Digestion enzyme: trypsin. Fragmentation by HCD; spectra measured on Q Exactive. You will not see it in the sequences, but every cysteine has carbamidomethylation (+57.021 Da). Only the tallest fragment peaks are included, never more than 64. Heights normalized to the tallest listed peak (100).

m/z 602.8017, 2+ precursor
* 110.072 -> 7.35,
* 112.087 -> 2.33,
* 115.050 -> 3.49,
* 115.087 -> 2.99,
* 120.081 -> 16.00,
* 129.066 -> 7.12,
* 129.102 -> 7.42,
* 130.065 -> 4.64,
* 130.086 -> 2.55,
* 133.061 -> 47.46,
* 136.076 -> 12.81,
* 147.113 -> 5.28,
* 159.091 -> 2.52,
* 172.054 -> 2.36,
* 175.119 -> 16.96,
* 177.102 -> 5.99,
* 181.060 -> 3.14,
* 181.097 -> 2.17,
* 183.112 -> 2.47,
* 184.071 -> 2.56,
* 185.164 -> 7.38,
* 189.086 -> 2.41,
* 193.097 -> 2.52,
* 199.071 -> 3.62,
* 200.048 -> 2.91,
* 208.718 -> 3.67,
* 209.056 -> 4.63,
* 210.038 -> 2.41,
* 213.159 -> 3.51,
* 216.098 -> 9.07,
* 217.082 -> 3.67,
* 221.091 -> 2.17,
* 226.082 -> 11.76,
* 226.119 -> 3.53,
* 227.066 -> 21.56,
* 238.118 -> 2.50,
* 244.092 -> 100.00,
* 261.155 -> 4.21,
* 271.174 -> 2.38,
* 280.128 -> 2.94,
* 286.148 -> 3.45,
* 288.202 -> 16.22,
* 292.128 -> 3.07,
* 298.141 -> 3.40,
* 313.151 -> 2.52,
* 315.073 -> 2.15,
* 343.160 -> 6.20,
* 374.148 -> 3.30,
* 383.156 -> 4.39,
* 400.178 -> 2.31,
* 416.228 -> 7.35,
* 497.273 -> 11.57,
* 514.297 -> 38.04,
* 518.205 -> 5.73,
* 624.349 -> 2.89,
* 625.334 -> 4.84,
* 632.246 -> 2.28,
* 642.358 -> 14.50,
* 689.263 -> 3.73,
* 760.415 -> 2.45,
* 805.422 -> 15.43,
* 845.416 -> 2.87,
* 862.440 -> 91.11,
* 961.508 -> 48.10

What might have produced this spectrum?
DQVGYQPELR (prob. 0.99)

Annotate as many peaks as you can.
b2 (244.09) | y7 (862.44) | y8 (961.51) | y4 (514.30) | b2-NH3 (227.07) | y1 (175.12) | y2 (288.20) | y6 (805.42) | y5 (642.36) | immonium Y (136.08) | b2-H2O (226.08) | y4-NH3 (497.27) | a2 (216.10) | b3 (343.16) | y5-NH3 (625.33) | b4-NH3 (383.16) | int QP (226.12) | int YQ (292.13) | y5-H2O (624.35) | y7-NH3 (845.42) | int GY-CO (193.10) | y2-NH3 (271.17) | immonium R-NH3 (112.09) | b4 (400.18) | int GY (221.09)

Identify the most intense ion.
It is b2 at m/z 244.092: the first 2 residues (DQ), charge 1+.